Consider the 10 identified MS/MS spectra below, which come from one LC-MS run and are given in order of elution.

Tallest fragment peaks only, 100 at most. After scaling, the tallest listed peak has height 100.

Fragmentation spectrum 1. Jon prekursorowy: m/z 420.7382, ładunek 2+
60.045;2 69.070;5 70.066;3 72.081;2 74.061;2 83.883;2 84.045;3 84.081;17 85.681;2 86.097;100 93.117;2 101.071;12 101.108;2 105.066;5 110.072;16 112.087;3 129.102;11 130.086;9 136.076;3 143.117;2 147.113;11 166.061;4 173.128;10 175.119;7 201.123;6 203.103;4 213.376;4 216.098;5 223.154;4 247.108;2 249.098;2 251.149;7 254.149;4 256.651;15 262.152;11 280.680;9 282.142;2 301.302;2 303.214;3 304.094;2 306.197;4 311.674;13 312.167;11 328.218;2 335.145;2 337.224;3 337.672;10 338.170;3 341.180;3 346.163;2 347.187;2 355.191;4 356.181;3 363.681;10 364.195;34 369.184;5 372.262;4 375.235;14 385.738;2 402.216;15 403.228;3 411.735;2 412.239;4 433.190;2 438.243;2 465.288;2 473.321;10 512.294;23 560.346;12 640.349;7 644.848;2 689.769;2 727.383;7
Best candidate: ISQHLSR
Confidence: near certain, 99%
PTMs: none | Calculated mass: 839.4613 Da | Explained intensity: 58% | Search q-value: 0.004
Peak labels: {"immonium S": 60.045, "immonium Q-NH3": 84.045, "immonium L/I": 86.097, "immonium Q": 101.071, "immonium H": 110.072, "immonium R-NH3": 112.087, "a2": 173.128, "y1": 175.119, "b2": 201.123, "SQ internal": 216.098, "HL-CO internal": 223.154, "HL internal": 251.149, "y4++": 256.651, "y2": 262.152, "y5-H2O++": 311.674, "y5-NH3++": 312.167, "y6-H2O++": 355.191, "y6++": 364.195, "y3": 375.235, "parent-H2O++": 411.735, "y4": 512.294, "y5": 640.349, "y6": 727.383}

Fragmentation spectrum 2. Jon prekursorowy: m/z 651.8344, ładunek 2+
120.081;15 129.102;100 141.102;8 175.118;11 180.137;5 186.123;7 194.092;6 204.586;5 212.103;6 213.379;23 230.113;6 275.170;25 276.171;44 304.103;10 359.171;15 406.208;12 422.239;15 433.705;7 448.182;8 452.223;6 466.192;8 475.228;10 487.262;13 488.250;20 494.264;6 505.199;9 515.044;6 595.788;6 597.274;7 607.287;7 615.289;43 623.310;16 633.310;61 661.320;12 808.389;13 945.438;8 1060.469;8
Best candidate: KIDHFTVGNDR picked at isotope +1
Confidence: very likely, 90%
PTMs: none | Calculated mass: 1300.6524 Da | Explained intensity: 13% | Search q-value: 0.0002
Peak labels: {"immonium F": 120.081, "y1": 175.118, "b4": 494.264, "y6": 661.320, "y7": 808.389, "y8": 945.438, "y9": 1060.469}

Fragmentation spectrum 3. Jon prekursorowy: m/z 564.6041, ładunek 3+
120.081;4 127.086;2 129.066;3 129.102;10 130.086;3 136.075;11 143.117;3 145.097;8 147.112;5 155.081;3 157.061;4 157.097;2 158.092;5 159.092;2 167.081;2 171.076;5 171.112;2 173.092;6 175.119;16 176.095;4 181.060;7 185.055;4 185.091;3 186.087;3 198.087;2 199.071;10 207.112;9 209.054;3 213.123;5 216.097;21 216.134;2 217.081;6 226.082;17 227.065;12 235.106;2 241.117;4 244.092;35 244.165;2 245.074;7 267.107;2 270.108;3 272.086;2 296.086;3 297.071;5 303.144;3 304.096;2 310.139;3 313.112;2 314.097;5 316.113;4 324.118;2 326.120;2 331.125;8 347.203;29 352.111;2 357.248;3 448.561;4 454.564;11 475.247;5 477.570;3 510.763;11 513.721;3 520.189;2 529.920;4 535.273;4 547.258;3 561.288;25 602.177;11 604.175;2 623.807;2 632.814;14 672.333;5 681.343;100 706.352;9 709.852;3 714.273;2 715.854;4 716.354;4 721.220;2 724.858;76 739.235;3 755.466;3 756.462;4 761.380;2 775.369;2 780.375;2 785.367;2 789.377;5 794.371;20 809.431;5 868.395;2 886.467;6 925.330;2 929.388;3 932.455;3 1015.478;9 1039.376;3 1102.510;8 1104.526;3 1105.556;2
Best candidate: NESPE(me)TASRPFDATR
Confidence: very likely, 90%
PTMs: methylation on E5 | Calculated mass: 1690.7911 Da | Explained intensity: 66% | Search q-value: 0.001 | Protein match: 3-oxoacyl-[acyl-carrier-protein] synthase 2 (fabF, A0A223V4J0)
Peak labels: {"immonium F": 120.081, "TA-CO internal": 145.097, "TA-H2O internal": 155.081, "SP-CO internal": 157.097, "y1-NH3": 158.092, "SP-H2O internal": 167.081, "TA internal": 173.092, "y1": 175.119, "SP internal": 185.091, "ES-H2O internal": 199.071, "PE(me)-CO internal": 213.123, "a2": 216.097, "ES internal": 217.081, "b2-H2O": 226.082, "b2-NH3": 227.065, "PE(me) internal": 241.117, "b2": 244.092, "b3-H2O": 313.112, "b3-NH3": 314.097, "b3": 331.125, "y3": 347.203, "y12+++": 454.564, "y8++": 475.247, "y9++": 510.763, "y10++": 561.288, "y11-H2O++": 623.807, "y11++": 632.814, "y12-H2O++": 672.333, "y12++": 681.343, "y6": 706.352, "y13-H2O++": 715.854, "y13-H2O++ isotope": 716.354, "y13++": 724.858, "y14-H2O++": 780.375, "y14++": 789.377, "y8-NH3": 932.455}

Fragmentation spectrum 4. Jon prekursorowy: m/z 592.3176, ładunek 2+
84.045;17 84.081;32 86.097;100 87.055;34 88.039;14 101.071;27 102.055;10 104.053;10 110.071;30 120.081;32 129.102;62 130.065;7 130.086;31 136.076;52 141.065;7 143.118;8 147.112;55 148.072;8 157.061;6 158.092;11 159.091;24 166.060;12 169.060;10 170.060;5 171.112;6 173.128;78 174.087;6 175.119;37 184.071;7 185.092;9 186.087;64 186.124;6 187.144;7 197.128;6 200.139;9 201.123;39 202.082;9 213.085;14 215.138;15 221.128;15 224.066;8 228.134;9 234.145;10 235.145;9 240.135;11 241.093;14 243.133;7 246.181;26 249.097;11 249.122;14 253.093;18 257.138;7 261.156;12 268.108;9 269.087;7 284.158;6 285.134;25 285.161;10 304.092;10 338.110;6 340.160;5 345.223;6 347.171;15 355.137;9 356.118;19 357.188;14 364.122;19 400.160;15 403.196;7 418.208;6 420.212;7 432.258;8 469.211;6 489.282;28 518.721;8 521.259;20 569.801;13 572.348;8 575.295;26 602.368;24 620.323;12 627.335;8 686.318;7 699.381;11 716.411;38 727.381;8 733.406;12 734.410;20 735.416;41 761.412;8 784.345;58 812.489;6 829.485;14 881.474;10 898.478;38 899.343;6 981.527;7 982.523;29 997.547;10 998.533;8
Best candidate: ANVYYNLGIR picked at isotope +1
Confidence: near certain, 99%
PTMs: none | Calculated mass: 1181.6193 Da | Explained intensity: 23% | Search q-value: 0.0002
Peak labels: {"immonium L/I": 86.097, "immonium N": 87.055, "immonium Y": 136.076, "a2": 158.092, "b2-NH3": 169.060, "y1": 175.119, "b2": 186.087, "y3": 345.223, "y5": 572.348, "y6": 735.416, "y7": 898.478, "y8": 997.547}

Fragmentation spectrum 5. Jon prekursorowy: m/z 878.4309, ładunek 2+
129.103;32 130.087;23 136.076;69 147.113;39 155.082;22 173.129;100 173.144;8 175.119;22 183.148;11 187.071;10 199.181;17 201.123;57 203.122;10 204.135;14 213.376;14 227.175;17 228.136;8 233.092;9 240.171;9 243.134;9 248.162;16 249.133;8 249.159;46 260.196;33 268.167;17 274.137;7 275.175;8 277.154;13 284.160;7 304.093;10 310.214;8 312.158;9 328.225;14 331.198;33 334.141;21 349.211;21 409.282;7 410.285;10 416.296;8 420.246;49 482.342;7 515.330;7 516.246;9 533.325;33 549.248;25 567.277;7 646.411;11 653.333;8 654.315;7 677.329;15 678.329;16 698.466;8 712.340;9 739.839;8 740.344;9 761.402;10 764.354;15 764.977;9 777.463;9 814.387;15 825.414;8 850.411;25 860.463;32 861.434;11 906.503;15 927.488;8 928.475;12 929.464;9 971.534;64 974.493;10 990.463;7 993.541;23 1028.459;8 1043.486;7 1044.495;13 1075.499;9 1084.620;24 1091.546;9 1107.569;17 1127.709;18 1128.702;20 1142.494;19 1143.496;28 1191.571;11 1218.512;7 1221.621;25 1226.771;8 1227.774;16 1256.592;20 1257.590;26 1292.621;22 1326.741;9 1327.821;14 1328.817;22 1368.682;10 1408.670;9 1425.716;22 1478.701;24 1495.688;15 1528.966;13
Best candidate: SLEGFNNSEMIIATTK picked at isotope +1
Confidence: near certain, 99%
PTMs: none | Calculated mass: 1753.8557 Da | Explained intensity: 34% | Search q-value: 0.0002
Peak labels: {"y1-H2O": 129.103, "y1-NH3": 130.087, "y1": 147.113, "a2": 173.129, "b2": 201.123, "y2": 248.162, "b3-H2O": 312.158, "y3-H2O": 331.198, "EGF internal": 334.141, "y3": 349.211, "y4": 420.246, "b5-H2O": 516.246, "y5": 533.325, "y6": 646.411, "y7": 777.463, "y15-H2O++": 825.414, "y8": 906.503, "y9": 993.541, "y10": 1107.569, "y11": 1221.621, "y12": 1368.682, "y13-NH3": 1408.670, "y13": 1425.716}

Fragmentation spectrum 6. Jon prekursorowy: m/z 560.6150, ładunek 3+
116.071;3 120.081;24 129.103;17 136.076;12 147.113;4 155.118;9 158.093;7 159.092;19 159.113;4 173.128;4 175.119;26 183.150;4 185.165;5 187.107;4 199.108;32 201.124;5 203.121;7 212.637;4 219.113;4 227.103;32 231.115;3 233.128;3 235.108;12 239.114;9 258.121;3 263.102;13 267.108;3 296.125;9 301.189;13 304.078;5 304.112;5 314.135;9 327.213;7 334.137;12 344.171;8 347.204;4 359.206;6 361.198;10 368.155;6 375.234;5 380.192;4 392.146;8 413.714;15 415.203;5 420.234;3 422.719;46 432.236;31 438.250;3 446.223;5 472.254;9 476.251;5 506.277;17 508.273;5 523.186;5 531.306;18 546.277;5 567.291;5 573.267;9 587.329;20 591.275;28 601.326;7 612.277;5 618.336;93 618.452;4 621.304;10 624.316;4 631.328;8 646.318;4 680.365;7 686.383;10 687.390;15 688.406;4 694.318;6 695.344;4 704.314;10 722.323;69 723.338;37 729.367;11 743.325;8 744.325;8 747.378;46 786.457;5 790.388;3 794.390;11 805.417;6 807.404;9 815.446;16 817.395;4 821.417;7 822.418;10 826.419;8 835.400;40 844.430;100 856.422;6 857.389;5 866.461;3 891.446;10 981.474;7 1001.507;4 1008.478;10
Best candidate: KAFEDMLPESVAWR picked at isotope +1
Confidence: near certain, 99%
PTMs: none | Calculated mass: 1677.8185 Da | Explained intensity: 60% | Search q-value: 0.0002
Peak labels: {"immonium F": 120.081, "y1-NH3": 158.093, "immonium W": 159.092, "SV-CO internal": 159.113, "y1": 175.119, "SV internal": 187.107, "PE-CO internal": 199.108, "AF internal": 219.113, "PE internal": 227.103, "PES-H2O internal": 296.125, "PES internal": 314.135, "y2-NH3": 344.171, "b3": 347.204, "y2": 361.198, "FED internal": 392.146, "y7-H2O++": 413.714, "y7++": 422.719, "y3": 432.236, "b4": 476.251, "FEDM internal": 523.186, "y4": 531.306, "b5-H2O": 573.267, "b5": 591.275, "y5": 618.336, "b6-H2O": 704.314, "b6": 722.323, "y6-H2O": 729.367, "y6": 747.378, "a7": 807.404, "b7-H2O": 817.395, "y7-H2O": 826.419, "b7": 835.400, "y7": 844.430}

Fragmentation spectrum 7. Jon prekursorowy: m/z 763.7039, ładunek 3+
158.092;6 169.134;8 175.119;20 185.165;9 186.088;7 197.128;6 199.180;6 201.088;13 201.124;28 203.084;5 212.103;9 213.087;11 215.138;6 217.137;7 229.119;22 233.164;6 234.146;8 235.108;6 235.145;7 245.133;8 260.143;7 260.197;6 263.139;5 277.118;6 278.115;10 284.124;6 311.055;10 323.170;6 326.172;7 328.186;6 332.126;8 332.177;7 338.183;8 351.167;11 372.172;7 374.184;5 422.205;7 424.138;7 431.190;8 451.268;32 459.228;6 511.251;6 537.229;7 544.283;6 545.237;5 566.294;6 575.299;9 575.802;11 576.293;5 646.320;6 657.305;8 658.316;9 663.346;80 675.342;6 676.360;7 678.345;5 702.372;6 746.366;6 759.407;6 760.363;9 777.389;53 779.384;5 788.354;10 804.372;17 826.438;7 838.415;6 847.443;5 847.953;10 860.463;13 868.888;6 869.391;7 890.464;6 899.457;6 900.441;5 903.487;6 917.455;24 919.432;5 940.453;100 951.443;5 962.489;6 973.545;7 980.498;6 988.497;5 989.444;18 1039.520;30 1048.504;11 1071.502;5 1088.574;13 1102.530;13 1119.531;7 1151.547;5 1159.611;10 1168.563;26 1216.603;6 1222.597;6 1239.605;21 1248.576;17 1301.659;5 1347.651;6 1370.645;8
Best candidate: MKNPDAFLMAEVYNPDLYR picked at isotope +2
Confidence: near certain, 99%
PTMs: none | Calculated mass: 2286.0813 Da | Explained intensity: 62% | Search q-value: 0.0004
Peak labels: {"y1-NH3": 158.092, "y1": 175.119, "AE internal": 201.088, "EV-CO internal": 201.124, "MA internal": 203.084, "NP internal": 212.103, "PD internal": 213.087, "LM-CO internal": 217.137, "EV internal": 229.119, "VY-CO internal": 235.145, "LM internal": 245.133, "b2": 260.143, "VY internal": 263.139, "YN internal": 278.115, "PDA internal": 284.124, "y5-H2O++": 323.170, "PDL internal": 326.172, "MAE internal": 332.126, "y5++": 332.177, "y2": 338.183, "b3": 374.184, "PDAF internal": 431.190, "y3": 451.268, "b8++": 459.228, "y4": 566.294, "y5-NH3": 646.320, "b6": 657.305, "y5": 663.346, "y6-NH3": 760.363, "y6": 777.389, "b7": 804.372, "b8": 917.455, "y7": 940.453, "y8": 1039.520, "b9": 1048.504, "b10": 1119.531, "y9-NH3": 1151.547, "y9": 1168.563, "y10": 1239.605, "b11": 1248.576, "b12": 1347.651, "y11": 1370.645}

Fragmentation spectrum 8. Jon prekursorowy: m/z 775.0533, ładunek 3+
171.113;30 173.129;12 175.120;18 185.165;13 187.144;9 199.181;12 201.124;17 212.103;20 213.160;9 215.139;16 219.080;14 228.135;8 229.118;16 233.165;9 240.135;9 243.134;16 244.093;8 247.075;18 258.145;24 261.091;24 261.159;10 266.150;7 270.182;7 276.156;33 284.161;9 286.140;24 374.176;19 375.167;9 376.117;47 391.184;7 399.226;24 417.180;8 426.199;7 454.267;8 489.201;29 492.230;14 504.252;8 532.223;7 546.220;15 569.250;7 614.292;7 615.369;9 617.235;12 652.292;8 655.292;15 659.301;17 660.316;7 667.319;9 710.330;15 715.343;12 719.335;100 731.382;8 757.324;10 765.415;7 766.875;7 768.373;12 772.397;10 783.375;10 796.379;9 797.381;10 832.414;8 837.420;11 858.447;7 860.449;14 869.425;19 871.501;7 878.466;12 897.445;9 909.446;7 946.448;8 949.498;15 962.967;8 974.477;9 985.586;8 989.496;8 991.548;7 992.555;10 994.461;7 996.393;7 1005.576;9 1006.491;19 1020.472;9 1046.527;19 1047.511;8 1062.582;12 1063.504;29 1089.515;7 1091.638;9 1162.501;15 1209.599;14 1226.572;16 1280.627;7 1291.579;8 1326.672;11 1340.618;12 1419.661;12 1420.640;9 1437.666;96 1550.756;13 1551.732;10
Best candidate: LGIDMEILPNYGHTLYTDEK picked at isotope +1
Confidence: near certain, 99%
PTMs: none | Calculated mass: 2321.1249 Da | Explained intensity: 48% | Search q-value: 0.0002
Peak labels: {"b2": 171.113, "y2-H2O": 258.145, "y2": 276.156, "GID internal": 286.140, "MEI internal": 374.176, "PNY internal": 375.167, "DME internal": 376.117, "y3": 391.184, "b4": 399.226, "GIDM internal": 417.180, "IDME internal": 489.201, "y4": 492.230, "PNYGH internal": 569.250, "y5": 655.292, "b6": 659.301, "y12-H2O++": 710.330, "y12++": 719.335, "y13-H2O++": 766.875, "y6": 768.373, "b7": 772.397, "y14++": 832.414, "y7": 869.425, "y8": 1006.491, "y9": 1063.504, "y10": 1226.572, "y11": 1340.618, "y12-H2O": 1419.661, "y12-NH3": 1420.640, "y12": 1437.666, "y13": 1550.756}

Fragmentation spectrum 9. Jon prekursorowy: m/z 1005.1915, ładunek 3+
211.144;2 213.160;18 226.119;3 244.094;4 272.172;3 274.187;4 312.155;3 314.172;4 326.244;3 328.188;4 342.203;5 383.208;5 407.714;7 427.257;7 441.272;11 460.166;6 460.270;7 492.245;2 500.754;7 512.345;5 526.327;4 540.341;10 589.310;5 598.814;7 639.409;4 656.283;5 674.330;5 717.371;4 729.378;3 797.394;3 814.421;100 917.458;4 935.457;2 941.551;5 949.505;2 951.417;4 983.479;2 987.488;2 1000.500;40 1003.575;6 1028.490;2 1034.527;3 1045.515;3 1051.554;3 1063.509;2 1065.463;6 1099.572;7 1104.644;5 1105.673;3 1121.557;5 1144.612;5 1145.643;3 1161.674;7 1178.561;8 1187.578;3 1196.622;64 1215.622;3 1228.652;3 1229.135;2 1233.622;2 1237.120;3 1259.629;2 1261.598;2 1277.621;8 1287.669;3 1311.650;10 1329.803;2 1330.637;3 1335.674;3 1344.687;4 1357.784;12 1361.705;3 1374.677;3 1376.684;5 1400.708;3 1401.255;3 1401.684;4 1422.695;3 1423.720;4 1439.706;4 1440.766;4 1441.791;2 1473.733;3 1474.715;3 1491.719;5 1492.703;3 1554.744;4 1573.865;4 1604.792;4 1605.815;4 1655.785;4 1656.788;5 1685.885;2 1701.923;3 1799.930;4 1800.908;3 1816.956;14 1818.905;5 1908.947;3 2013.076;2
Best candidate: VLLDVVLNHTGPVTDQDPVWPQEWVR picked at isotope +1
Confidence: near certain, 99%
PTMs: none | Calculated mass: 3011.5505 Da | Explained intensity: 70% | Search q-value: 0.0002
Peak labels: {"b2": 213.160, "PQ internal": 226.119, "DQ internal": 244.094, "y2": 274.187, "DPV internal": 312.155, "DVV internal": 314.172, "b3": 326.244, "LDV internal": 328.188, "LLD internal": 342.203, "PVW internal": 383.208, "y6++": 407.714, "LDVV internal": 427.257, "b4": 441.272, "TDQD internal": 460.166, "y3": 460.270, "y7-NH3++": 492.245, "y7++": 500.754, "a5": 512.345, "b5": 540.341, "y4": 589.310, "y9++": 598.814, "b6": 639.409, "y5": 717.371, "y6-NH3": 797.394, "y6": 814.421, "y15-H2O++": 917.458, "y7-NH3": 983.479, "y7": 1000.500, "y8": 1099.572, "b10": 1104.644, "b11": 1161.674, "y20++": 1187.578, "y9": 1196.622, "y21++": 1237.120, "y10": 1311.650, "b13": 1357.784, "y24++": 1400.708, "y11-NH3": 1422.695, "y11": 1439.706, "y12": 1554.744, "b15": 1573.865, "y13": 1655.785, "y13 isotope": 1656.788, "b16": 1701.923, "b17-NH3": 1799.930, "b17": 1816.956, "b19": 2013.076}

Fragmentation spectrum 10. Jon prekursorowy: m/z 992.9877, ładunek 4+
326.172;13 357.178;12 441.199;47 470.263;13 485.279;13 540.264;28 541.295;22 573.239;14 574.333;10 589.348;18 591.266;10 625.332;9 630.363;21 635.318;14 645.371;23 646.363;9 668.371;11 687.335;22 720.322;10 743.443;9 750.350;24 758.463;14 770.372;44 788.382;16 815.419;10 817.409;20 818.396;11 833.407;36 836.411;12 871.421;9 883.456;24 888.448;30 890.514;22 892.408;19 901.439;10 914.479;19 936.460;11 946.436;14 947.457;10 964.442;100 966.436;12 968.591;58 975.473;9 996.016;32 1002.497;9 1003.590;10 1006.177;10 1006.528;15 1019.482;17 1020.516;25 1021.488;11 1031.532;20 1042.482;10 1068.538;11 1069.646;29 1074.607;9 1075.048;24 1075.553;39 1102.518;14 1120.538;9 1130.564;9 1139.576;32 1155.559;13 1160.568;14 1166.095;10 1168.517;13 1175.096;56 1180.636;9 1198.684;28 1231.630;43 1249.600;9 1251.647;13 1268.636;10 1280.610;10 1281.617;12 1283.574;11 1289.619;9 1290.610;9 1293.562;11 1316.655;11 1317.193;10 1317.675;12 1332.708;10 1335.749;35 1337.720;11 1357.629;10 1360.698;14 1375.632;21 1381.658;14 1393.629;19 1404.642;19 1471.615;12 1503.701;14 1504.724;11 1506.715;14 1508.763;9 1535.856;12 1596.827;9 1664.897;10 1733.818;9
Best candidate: AGVELAFEAMTESGIIAESAYYESLHETPLIANTIAR picked at isotope +1
Confidence: very likely, 90%
PTMs: none | Calculated mass: 3966.9561 Da | Explained intensity: 40% | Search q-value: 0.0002 | Protein match: Ketol-acid reductoisomerase (NADP(+)) (ilvC, A0A1H4R2J9)
Peak labels: {"b4": 357.178, "b5": 470.263, "b6": 541.295, "y5": 574.333, "y6": 645.371, "y12++": 668.371, "y7": 758.463, "b8": 817.409, "b9": 888.448, "y16++": 914.479, "y9": 968.591, "y17++": 996.016, "b10": 1019.482, "y18++": 1031.532, "y10": 1069.646, "y19++": 1075.048, "y19++ isotope": 1075.553, "b11-H2O": 1102.518, "b11": 1120.538, "y20-H2O++": 1130.564, "y20++": 1139.576, "y21-H2O++": 1166.095, "y21++": 1175.096, "y11": 1198.684, "y22++": 1231.630, "y12": 1335.749, "b14-H2O": 1375.632, "b14": 1393.629, "b15": 1506.715, "y14": 1535.856, "y15": 1664.897}

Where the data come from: The sample comes from Maribacter sp. MAR_2009_72. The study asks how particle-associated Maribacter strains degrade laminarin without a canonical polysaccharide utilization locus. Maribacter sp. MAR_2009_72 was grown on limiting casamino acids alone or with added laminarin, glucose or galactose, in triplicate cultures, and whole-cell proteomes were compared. Experimental condition: strain: MAR_2009_72 (DSM 29384); material: cells; medium: HaHa_100V with 0.3 g/L casamino acids; treatment: galactose; dose: 2 g/L; time: harvest at OD600 0.25. Proteolysis: trypsin. Instrument: Q Exactive HF (fragmentation by HCD).